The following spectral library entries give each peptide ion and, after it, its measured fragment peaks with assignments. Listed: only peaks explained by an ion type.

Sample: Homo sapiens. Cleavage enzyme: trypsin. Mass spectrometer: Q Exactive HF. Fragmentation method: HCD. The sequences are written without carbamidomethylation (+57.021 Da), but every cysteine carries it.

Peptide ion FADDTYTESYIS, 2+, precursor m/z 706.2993
1. Masse 102.056, Int. 2 "immonium E"
2. Masse 106.050, Int. 5 "y1"
3. Masse 120.081, Int. 25 "immonium F"
4. Masse 136.076, Int. 100 "immonium Y"
5. Masse 191.118, Int. 7 "a2"
6. Masse 199.072, Int. 1 "DT-H2O internal"
7. Masse 201.124, Int. 4 "y2-H2O"
8. Masse 217.082, Int. 2 "DT internal"
9. Masse 219.113, Int. 7 "b2"
10. Masse 219.134, Int. 12 "y2"
11. Masse 223.108, Int. 4 "SY-CO internal"
12. Masse 231.098, Int. 2 "TE internal"
13. Masse 237.124, Int. 5 "TY-CO internal"
14. Masse 247.108, Int. 2 "TY-H2O internal"
15. Masse 251.103, Int. 5 "SY internal"
16. Masse 265.119, Int. 4 "TY internal"
17. Masse 314.099, Int. 2 "DDT-H2O internal"
18. Masse 332.110, Int. 5 "DDT internal"
19. Masse 334.139, Int. 4 "b3"
20. Masse 449.166, Int. 7 "b4"
21. Masse 481.192, Int. 2 "DTYT internal"
22. Masse 532.203, Int. 2 "b5-H2O"
23. Masse 550.215, Int. 5 "b5"
24. Masse 685.282, Int. 2 "a6"
25. Masse 695.268, Int. 4 "b6-H2O"
26. Masse 713.280, Int. 4 "b6"
27. Masse 796.312, Int. 2 "b7-H2O"
28. Masse 1012.386, Int. 4 "b9-H2O"
Posterior probability: 0.99

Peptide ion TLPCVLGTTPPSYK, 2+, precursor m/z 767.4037
1. Masse 129.102, Int. 15 "y1-H2O"
2. Masse 136.076, Int. 49 "immonium Y"
3. Masse 147.113, Int. 11 "y1"
4. Masse 187.144, Int. 72 "a2"
5. Masse 197.128, Int. 13 "b2-H2O"
6. Masse 215.139, Int. 9 "b2"
7. Masse 310.177, Int. 9 "y2"
8. Masse 357.159, Int. 68 "PCV internal"
9. Masse 470.245, Int. 14 "LPCV internal"
10. Masse 494.263, Int. 10 "y4"
11. Masse 573.302, Int. 13 "y5-H2O"
12. Masse 591.313, Int. 100 "y5"
13. Masse 660.332, Int. 9 "y12++"
14. Masse 692.359, Int. 11 "y6"
15. Masse 793.408, Int. 8 "y7"
16. Masse 850.432, Int. 66 "y8"
17. Masse 963.514, Int. 57 "y9"
18. Masse 1062.577, Int. 37 "y10"
Posterior probability: 0.99

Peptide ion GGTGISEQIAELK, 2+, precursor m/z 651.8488
1. Masse 101.072, Int. 23 "immonium Q"
2. Masse 102.056, Int. 24 "immonium E"
3. Masse 129.103, Int. 43 "y1-H2O"
4. Masse 130.087, Int. 23 "y1-NH3"
5. Masse 147.113, Int. 49 "y1"
6. Masse 255.109, Int. 59 "b4-H2O"
7. Masse 260.197, Int. 38 "y2"
8. Masse 273.120, Int. 24 "b4"
9. Masse 314.172, Int. 10 "IAE internal"
10. Masse 345.141, Int. 23 "SEQ internal"
11. Masse 368.193, Int. 26 "b5-H2O"
12. Masse 371.229, Int. 17 "y3-H2O"
13. Masse 389.239, Int. 18 "y3"
14. Masse 460.277, Int. 27 "y4"
15. Masse 573.362, Int. 20 "y5"
16. Masse 830.464, Int. 16 "y7"
17. Masse 917.494, Int. 100 "y8"
18. Masse 1087.598, Int. 10 "y10"
Posterior probability: 0.99

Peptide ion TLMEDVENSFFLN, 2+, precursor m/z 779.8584
1. Masse 102.056, Int. 2 "immonium E"
2. Masse 104.053, Int. 5 "immonium M"
3. Masse 120.081, Int. 100 "immonium F"
4. Masse 133.061, Int. 45 "y1"
5. Masse 187.144, Int. 25 "a2"
6. Masse 197.129, Int. 2 "b2-H2O"
7. Masse 202.083, Int. 2 "NS internal"
8. Masse 207.113, Int. 5 "SF-CO internal"
9. Masse 215.139, Int. 18 "b2"
10. Masse 229.118, Int. 11 "y2-NH3"
11. Masse 233.165, Int. 14 "FL-CO internal"
12. Masse 235.108, Int. 6 "SF internal"
13. Masse 244.093, Int. 2 "EN internal"
14. Masse 246.145, Int. 20 "y2"
15. Masse 261.090, Int. 3 "ME internal"
16. Masse 261.160, Int. 9 "FL internal"
17. Masse 267.149, Int. 2 "FF-CO internal"
18. Masse 295.144, Int. 3 "FF internal"
19. Masse 346.179, Int. 2 "b3"
20. Masse 349.151, Int. 3 "NSF internal"
21. Masse 376.117, Int. 7 "MED internal"
22. Masse 382.178, Int. 3 "SFF internal"
23. Masse 475.185, Int. 2 "MEDV internal"
24. Masse 475.223, Int. 2 "b4"
25. Masse 489.201, Int. 2 "LMED internal"
26. Masse 572.239, Int. 5 "b5-H2O"
27. Masse 590.252, Int. 4 "b5"
28. Masse 671.309, Int. 3 "b6-H2O"
29. Masse 689.320, Int. 4 "b6"
30. Masse 818.363, Int. 3 "b7"
31. Masse 932.401, Int. 2 "b8"
32. Masse 1001.424, Int. 6 "b9-H2O"
33. Masse 1019.435, Int. 5 "b9"
34. Masse 1149.483, Int. 2 "b10-NH3"
Posterior probability: 0.99

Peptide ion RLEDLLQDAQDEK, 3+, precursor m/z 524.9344
1. Masse 101.072, Int. 11 "immonium Q"
2. Masse 129.103, Int. 10 "y1-H2O"
3. Masse 130.086, Int. 4 "y1-NH3"
4. Masse 147.113, Int. 4 "y1"
5. Masse 258.145, Int. 14 "y2-H2O"
6. Masse 276.155, Int. 19 "y2"
7. Masse 391.183, Int. 14 "y3"
8. Masse 514.262, Int. 100 "b4"
9. Masse 519.243, Int. 5 "y4"
10. Masse 590.279, Int. 14 "y5"
11. Masse 627.347, Int. 76 "b5"
12. Masse 705.306, Int. 21 "y6"
13. Masse 712.435, Int. 10 "a6"
14. Masse 740.429, Int. 16 "b6"
15. Masse 816.340, Int. 17 "y7-NH3"
16. Masse 833.364, Int. 5 "y7"
Posterior probability: 0.99